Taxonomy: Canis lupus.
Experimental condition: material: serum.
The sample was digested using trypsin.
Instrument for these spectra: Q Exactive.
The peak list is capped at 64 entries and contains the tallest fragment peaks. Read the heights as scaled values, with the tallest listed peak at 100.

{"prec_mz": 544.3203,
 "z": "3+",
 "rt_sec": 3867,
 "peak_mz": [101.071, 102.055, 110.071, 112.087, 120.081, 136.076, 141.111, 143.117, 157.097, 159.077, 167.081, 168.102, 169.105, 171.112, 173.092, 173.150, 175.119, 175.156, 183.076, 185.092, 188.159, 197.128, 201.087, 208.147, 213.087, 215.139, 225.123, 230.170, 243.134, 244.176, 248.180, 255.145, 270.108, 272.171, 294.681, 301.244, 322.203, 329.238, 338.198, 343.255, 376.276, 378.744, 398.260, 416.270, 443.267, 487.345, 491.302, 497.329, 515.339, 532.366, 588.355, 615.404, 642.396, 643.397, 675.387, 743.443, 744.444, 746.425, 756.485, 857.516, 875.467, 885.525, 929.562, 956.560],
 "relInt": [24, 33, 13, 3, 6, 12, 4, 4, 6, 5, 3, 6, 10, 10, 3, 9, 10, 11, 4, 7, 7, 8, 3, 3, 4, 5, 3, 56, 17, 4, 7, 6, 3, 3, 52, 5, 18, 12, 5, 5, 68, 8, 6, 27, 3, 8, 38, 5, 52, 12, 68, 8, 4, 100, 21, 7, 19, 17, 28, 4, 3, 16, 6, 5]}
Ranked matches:
- [TMT6plex]-VSVQLEASPDK[TMT6plex]	very high, 99%
Modified residues: a TMT 6/10/11-plex tag on the N-terminus and a TMT 6/10/11-plex tag on K11
Formula: C66[13C]8H125N15[15N]2O23
Calculated mass: 1629.9343 Da
Mass error: +2.9 ppm
Bonds covered: 10 of 10
Precursor neutral mass: 1629.939 Da
Stretches of unproven order: none
Assignments: 101.071 imm(Q); 102.055 imm(E); 157.097 SP-CO internal; 159.077 AS internal; 167.081 SP-H2O internal; 173.092 EA-CO internal; 183.076 EA-H2O internal; 185.092 SP internal; 201.087 EA internal; 213.087 PD internal; 215.139 LE-CO internal; 225.123 LE-H2O internal; 230.170 intact tag; 243.134 LE internal; 294.681 y3(2+); 301.244 a1; 329.238 b1; 338.198 y4(2+); 376.276 y1; 398.260 b2-H2O; 416.270 b2; 487.345 a3; 491.302 y2; 497.329 b3-H2O; 515.339 b3; 588.355 y3; 615.404 a4; 643.397 b4; 675.387 y4; 746.425 y5; 756.485 b5; 875.467 y6; 885.525 b6; 956.560 b7